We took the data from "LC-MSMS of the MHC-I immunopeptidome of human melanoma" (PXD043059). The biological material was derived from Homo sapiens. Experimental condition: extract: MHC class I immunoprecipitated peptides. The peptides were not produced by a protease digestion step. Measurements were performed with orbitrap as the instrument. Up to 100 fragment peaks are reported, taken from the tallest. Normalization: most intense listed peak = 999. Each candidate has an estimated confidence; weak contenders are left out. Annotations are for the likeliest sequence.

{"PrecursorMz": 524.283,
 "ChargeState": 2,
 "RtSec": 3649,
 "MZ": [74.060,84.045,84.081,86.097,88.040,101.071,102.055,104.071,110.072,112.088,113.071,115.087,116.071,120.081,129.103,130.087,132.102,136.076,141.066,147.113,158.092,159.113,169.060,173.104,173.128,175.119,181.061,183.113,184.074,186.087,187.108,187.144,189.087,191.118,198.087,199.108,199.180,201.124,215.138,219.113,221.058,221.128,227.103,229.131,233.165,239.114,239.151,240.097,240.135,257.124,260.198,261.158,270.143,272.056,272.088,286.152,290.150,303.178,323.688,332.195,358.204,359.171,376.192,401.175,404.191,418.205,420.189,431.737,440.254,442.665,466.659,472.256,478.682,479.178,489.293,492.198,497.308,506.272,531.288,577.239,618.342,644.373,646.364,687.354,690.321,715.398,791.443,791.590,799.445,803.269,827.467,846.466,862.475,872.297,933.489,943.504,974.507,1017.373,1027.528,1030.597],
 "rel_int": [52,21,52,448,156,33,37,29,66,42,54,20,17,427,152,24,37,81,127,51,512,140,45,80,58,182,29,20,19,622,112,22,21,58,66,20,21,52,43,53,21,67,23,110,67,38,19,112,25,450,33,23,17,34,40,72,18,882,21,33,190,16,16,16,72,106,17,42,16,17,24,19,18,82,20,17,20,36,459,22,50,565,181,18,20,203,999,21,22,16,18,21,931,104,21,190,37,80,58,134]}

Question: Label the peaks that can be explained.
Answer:
175.119	y1+ +R
303.178	y2+ +Q
418.205	y3+ +D
531.288	y4+ +L
644.373	y5+ +I
791.443	y6+ +F
862.475	y7+ +A
186.087	b2+ +NA
257.124	b3+ +A
404.191	b4+ +F
286.152	y2-NH3+
401.175	y3-NH3+
169.060	b2-NH3+
239.114	b3-H2O+
240.097	b3-NH3+
158.092	a2+
229.131	a3+
191.118	int AF-CO
219.113	int AF
233.165	int FI-CO
261.158	int FI
290.150	int AAF
332.195	int AFI
84.045	imm Q-NH3
86.097	imm L/I
88.040	imm D
101.071	imm Q
112.088	imm R-NH3
120.081	imm F

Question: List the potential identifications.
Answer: NAAFILDQR [99%]

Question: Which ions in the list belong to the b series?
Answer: b2, b3 and b4.

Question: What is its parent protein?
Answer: Protein sel-1 homolog 1 (SEL1L, Q9UBV2), residues 592 to 600.

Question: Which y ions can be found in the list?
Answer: y1, y2, y3, y4, y5, y6 and y7.